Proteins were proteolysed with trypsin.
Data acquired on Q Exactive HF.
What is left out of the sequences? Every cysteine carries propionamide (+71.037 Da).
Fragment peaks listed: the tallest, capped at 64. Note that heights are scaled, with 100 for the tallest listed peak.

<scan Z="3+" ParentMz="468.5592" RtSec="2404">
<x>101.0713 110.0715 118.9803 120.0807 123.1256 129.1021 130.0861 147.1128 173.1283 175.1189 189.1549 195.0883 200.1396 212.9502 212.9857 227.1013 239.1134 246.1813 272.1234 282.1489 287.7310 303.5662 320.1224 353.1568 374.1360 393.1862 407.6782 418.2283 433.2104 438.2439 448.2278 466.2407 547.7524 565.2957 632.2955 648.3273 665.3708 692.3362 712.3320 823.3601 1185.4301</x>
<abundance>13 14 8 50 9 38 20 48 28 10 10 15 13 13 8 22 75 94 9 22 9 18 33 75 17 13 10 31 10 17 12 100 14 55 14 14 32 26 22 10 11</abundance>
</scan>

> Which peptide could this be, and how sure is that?
1. THNLPEM(ox)FGDVK (0.99)

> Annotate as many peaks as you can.
  110.0715 immonium H
  120.0807 immonium F
  129.1021 y1-H2O
  130.0861 y1-NH3
  147.1128 y1
  227.1013 int. PE
  239.1134 b2
  246.1813 y2
  272.1234 int. GDV
  282.1489 b5++
  320.1224 int. FGD
  353.1568 b3
  374.1360 int. PEM(ox)
  418.2283 y4
  438.2439 a4
  448.2278 b4-H2O
  466.2407 b4
  565.2957 y5
  692.3362 b6
  712.3320 y6
  823.3601 y7-H2O

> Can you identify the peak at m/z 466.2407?
That peak, m/z 466.2407, is b4: the first 4 residues (THNL), charge 1+.

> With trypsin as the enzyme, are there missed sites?
Count: 0.

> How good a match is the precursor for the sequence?
The error is +0.5 ppm relative to the theoretical m/z of 468.5590.